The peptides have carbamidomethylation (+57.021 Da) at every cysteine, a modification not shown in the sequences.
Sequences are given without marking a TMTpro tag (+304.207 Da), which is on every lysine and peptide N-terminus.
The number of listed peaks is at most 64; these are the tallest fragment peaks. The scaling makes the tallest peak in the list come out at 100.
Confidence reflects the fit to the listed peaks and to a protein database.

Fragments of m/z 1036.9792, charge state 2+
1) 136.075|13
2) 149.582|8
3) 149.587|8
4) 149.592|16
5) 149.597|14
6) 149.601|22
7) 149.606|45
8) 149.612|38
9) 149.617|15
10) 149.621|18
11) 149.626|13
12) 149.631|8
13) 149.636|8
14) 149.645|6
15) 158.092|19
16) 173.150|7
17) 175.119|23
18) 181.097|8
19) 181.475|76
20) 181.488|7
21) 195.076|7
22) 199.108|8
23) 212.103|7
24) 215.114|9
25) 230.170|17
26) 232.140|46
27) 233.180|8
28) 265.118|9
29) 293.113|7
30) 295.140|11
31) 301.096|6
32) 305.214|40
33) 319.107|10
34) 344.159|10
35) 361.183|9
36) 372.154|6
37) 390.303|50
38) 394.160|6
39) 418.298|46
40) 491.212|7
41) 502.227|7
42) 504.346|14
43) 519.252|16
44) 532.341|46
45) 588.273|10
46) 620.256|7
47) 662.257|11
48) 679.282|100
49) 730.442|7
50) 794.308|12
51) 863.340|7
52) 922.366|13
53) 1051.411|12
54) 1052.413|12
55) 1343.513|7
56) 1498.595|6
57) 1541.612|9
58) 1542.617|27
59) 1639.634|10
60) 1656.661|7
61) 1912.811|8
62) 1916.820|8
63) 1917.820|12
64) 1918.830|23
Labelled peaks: 136.075 (immonium Y); 158.092 (y1-NH3); 175.119 (y1); 181.097 (int. PT-H2O); 199.108 (int. PT); 212.103 (int. NP); 215.114 (y2-NH3); 232.140 (y2); 265.118 (int. TY); 293.113 (int. YE); 301.096 (int. CGT-H2O); 305.214 (whole tag); 319.107 (int. CGT); 344.159 (y3-NH3); 361.183 (y3); 390.303 (a1); 394.160 (int. TYE); 418.298 (b1); 491.212 (int. PTYE); 502.227 (y5-NH3); 504.346 (a2); 519.252 (y5); 532.341 (b2); 620.256 (int. PTYEE); 662.257 (y6-NH3); 679.282 (y6); 730.442 (b4); 794.308 (y7); 922.366 (y8); 1051.411 (y9); 1052.413 (y9 M+1); 1343.513 (y11); 1541.612 (y13)
Best hit: LNPTYEEQDCGTEGR
How sure: 0.99
Chemical formula: C79[13C]7H134N22[15N]2O33S; Error: -0.1 ppm; Explained intensity: 56%; Bond coverage: 11 of 14; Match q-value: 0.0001; Source protein: SH2 domain-containing protein 5 (Sh2d5, Q8JZW5); Protein positions: 394-408; Precursor neutral mass: 2071.944 Da; Order not fixed by the main ion series: P3-T4, Y5-E6, G11-T12

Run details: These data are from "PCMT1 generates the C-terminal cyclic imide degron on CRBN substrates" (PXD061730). The study covers Homo sapiens and Mus musculus. The sample: run type: fraction series; material: hippocampus; tmt channels: wild type and Crbn knockout mice (4 each); fraction: 7. Proteins were digested with trypsin. The fragmentation method was HCD, and the measurements were made on Orbitrap Eclipse.